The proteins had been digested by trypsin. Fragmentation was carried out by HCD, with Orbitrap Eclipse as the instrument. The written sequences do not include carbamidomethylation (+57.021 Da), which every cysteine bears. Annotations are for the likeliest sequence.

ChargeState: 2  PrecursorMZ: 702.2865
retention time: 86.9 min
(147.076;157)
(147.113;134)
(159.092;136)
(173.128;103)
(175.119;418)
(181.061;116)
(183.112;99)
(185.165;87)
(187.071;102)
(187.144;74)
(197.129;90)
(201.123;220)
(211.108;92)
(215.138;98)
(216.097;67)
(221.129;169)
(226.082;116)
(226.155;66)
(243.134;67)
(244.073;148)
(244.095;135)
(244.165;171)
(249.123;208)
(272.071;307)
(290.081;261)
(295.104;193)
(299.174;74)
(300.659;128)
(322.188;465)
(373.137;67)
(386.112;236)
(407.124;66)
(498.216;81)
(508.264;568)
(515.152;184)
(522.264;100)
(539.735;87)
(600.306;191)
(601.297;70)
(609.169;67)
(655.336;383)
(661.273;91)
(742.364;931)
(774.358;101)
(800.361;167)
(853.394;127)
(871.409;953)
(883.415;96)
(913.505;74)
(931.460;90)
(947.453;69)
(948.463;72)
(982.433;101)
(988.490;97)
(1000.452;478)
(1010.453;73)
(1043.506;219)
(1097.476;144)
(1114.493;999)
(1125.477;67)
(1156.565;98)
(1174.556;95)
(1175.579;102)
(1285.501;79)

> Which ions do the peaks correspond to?
y1 = 175.119; y2 = 322.188; y3 = 508.264; y4 = 655.336; y5 = 742.364; y6 = 871.409; y7 = 1000.452; y8 = 1114.493; b2 = 290.081; y6-H2O = 853.394; y7-H2O = 982.433; y8-NH3 = 1097.476; b2-H2O = 272.071; b3-H2O = 386.112; b4-H2O = 515.152; internal-NE-CO = 216.097; internal-NE-H2O = 226.082; internal-NE = 244.095; internal-NEE = 373.137; W immonium = 159.092

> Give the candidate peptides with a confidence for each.
ECNEESFWFR
Est. probability: 0.99
Lower-ranked matches: none found

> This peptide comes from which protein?
OCIA domain-containing protein 1 (Ociad1, G3IEB4), residues 37 to 46.

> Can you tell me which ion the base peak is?
For m/z 1114.493, the assignment is y8: the last 8 residues (NEESFWFR), charge 1+.

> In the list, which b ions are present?
b2.

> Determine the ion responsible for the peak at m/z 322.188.
At m/z 322.188: y2, corresponding to the last 2 residues (FR), charge 1+.